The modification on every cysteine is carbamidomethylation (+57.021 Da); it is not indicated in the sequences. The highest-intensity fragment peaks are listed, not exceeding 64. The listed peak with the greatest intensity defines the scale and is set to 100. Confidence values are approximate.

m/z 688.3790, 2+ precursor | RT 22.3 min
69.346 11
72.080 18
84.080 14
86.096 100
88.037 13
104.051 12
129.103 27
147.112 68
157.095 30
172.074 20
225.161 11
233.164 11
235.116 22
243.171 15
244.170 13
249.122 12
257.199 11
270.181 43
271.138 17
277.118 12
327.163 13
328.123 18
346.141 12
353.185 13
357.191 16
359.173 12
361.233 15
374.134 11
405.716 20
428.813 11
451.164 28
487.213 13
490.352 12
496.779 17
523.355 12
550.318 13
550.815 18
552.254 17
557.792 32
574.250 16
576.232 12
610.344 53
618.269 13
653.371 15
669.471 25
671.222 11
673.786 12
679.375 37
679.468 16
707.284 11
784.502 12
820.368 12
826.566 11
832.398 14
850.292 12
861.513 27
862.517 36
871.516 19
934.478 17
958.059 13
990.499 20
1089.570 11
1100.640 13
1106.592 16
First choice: EFDLSDPLALKK
Probability correct: 90%
Calculated monoisotopic mass: 1374.7395 Da
Precursor error: +2.9 ppm
Cleavages seen: 5 of 11
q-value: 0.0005
Protein: RIB43A domain with coiled-coils 2 (RIBC2, F6YDE5)
Order not fixed by the main ion series: E1-F2, D3-L4, P7-K11
Peak annotations: 84.08 -> imm. K-NH3 | 86.10 -> imm. L/I | 129.10 -> y1-H2O+ | 147.11 -> y1+ | 249.12 -> a2+ | 257.20 -> y2-H2O+ | 277.12 -> b2+ | 374.13 -> b3-H2O+ | 487.21 -> b4-H2O+ | 550.32 -> y10++ | 574.25 -> b5-H2O+ | 669.47 -> y6+ | 679.38 -> p-H2O++ | 707.28 -> b6+ | 784.50 -> y7+ | 871.52 -> y8+

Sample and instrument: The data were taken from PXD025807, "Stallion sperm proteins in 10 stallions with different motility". Sample origin: Equus caballus. The sample: material: spermatozoa; method: reversed-phase UHPLC, positive ESI, Q-TOF, auto MS/MS, label-free. Protein digestion was performed with trypsin. Fragmented by CID.